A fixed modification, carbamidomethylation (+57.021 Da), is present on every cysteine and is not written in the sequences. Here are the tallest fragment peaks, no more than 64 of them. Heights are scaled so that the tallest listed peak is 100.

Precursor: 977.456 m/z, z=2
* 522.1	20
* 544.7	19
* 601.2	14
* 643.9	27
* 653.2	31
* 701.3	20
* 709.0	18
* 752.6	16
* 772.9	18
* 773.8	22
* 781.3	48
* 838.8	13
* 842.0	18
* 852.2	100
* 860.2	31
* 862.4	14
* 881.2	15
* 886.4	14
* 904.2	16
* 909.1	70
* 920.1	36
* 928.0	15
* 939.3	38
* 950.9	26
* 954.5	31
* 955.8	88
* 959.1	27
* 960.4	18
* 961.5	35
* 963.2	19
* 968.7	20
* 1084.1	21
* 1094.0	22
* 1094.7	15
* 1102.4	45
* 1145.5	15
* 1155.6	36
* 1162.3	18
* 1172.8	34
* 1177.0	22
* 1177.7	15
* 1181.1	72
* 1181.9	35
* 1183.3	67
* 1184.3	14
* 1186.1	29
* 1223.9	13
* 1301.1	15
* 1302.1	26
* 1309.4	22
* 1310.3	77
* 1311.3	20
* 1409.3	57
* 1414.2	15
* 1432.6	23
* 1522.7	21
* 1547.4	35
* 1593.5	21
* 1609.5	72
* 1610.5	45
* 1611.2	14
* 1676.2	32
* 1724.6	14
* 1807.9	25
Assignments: 522.1 y4; 653.2 y5; 781.3 y6; 852.2 y7; 1181.1 y10; 1310.3 y11; 1409.3 y12; 1522.7 y13; 1593.5 y14; 1724.6 y15; 860.2 b8; 1102.4 b10; 1432.6 b13; 1547.4 b14; 963.2 y8-H2O; 1181.9 y10 isotope; 1311.3 y11 isotope
Candidate: TQMALVESIEAQMDEMK (99%)
Modifications: none | Molecular formula: C80H136N20O30S3 | Monoisotopic mass: 1952.8893 Da | Intensity explained: 35% | Bond coverage: 12 of 16 | Source protein: Aminoglycoside phosphotransferase domain-containing protein (Amuc_0030, B2UL88) | Location: 342-358 | Order taken from the database: T1-Q2, I9-E10, E15-K17

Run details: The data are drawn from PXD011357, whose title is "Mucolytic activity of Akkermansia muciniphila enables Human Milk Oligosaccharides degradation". The sample derives from Akkermansia muciniphila ATCC BAA-835. Recorded for this sample: strain: Muc T (ATCC BAA-835); material: cells; genotype: wild type; medium: basal medium with 0.5% purified mucin; time: 15 h. Digestion enzyme: trypsin. How were the spectra acquired? On LTQ Orbitrap, using CID. The fragment scans are low resolution (about ±0.5 m/z).